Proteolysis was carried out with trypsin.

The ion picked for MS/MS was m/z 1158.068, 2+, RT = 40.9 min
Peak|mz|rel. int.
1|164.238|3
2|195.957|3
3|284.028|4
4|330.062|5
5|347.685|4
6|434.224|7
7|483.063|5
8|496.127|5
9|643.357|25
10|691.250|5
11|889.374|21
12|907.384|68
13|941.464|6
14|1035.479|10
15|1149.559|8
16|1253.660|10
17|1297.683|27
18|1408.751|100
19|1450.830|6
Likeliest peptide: IRFPEHC(cam)GIGIKPC(cam)SEEGTK
Confidence: 0.60
Observed mass: 2314.121 Da
Assignments:
y4	434.224
b5	643.357
y8-H2O	889.374
y8	907.384
b16^2	941.464
y9	1035.479
precursor-NH3^2	1149.559
b12	1408.751